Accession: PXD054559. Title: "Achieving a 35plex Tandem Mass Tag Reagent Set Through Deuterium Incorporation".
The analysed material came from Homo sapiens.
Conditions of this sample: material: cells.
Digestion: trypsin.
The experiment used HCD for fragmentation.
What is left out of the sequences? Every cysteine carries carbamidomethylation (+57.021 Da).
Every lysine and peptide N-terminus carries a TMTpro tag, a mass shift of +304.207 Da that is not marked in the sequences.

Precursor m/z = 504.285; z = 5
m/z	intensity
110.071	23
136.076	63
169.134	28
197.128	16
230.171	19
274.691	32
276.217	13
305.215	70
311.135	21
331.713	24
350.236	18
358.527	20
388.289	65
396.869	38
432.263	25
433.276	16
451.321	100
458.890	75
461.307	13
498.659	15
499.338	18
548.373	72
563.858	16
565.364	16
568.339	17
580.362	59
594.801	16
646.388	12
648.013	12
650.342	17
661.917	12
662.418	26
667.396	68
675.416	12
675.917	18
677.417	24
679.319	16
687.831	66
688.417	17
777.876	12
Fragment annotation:
imm Y 136.076
y2(2+) 274.691
whole tag 305.215
b6(3+) 358.527
b7(3+) 396.869
y1 451.321
b9(3+) 458.890
y2 548.373
y4-NH3(2+) 563.858
b7(2+) 594.801
b9-NH3(2+) 679.319
b9(2+) 687.831
Possible identities:
  RPRDEDDADYKPK: 98%
Theoretical neutral mass: 2516.3805 Da
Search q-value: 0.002
Residues whose order the peaks leave open: R1-D6, A8-D9, Y10-K11